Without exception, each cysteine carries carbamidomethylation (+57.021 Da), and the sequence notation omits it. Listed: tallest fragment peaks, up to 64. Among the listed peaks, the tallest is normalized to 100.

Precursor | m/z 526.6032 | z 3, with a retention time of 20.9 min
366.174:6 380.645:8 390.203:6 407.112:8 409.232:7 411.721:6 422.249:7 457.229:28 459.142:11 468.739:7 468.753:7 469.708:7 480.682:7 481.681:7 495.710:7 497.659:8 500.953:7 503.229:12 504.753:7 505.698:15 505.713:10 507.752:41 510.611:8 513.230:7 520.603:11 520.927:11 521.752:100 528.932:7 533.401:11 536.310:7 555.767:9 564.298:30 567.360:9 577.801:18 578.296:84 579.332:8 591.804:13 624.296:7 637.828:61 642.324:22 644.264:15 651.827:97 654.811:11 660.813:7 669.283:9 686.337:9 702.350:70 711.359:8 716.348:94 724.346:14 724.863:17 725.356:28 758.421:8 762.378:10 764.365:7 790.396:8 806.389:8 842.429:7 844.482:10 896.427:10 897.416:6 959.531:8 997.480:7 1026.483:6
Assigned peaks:
521.752  b8++
651.827  b10++
716.348  b11++
578.296  b9++
457.229  b7++
642.324  b5
724.346  y11-NH3++
654.811  y10++
520.927  parent-NH3+++
520.603  parent-H2O+++
762.378  y6-H2O
896.427  b7-NH3
536.310  y4
468.739  y7++
390.203  internal ELF
First choice: LREQDRDELFEK
Estimated confidence: 0.50
Other possibilities: IREQDRDELFEK, 0.50

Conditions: The origin of the sample is Adineta vaga. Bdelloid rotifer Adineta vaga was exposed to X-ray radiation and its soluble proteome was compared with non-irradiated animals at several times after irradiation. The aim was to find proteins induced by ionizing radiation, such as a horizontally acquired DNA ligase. Sample details: material: whole animal soluble protein extract. Protease: trypsin. Recorded on timsTOF Pro.